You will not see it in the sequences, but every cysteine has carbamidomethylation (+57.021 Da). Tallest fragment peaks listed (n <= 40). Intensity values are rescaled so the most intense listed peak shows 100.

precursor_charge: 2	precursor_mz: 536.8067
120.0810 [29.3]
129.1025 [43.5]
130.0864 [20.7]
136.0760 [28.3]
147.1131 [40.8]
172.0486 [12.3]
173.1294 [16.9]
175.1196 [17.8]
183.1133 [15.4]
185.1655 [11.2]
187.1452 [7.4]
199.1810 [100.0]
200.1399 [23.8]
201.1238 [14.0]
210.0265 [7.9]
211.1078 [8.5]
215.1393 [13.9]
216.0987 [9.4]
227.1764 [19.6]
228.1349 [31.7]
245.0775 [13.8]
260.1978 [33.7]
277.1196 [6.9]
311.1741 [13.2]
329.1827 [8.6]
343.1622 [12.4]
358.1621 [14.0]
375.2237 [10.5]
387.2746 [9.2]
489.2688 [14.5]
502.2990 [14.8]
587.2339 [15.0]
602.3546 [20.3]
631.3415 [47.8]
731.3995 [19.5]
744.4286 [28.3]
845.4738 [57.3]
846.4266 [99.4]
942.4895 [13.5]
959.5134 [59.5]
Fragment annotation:
175.1196 → y1
200.1399 → a2
211.1078 → b2-NH3
228.1349 → b2
311.1741 → b3-H2O
329.1827 → b3
358.1621 → int IED
387.2746 → y3
502.2990 → y4
631.3415 → y5
744.4286 → y6
845.4738 → y7
942.4895 → y8-NH3
959.5134 → y8
Call: INTIEDIVR
Confidence: secure, 99%
PTMs: none | Chemical formula: C46H81N13O16 | Monoisotopic mass: 1071.5924 Da | Precursor neutral mass: 1071.599 Da
Further peaks fit a co-eluting peptide: LLDEINDLK, 2+, precursor 536.80. Ions: y1 147.1131, b2 227.1764, y2 260.1978, y3 375.2237, y4 489.2688, y5 602.3546, y6 731.3995, y7 846.4266

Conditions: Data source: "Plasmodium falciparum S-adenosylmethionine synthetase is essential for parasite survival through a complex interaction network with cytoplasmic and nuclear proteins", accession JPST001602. The sample: organism: Plasmodium falciparum; strain: NF54; extract: streptavidin pull-down of biotinylated proteins; method: nanoLC-MS/MS Orbitrap Exploris 480 DDA positive mode. Proteins were subjected to digestion with trypsin. Method used for fragmentation: HCD.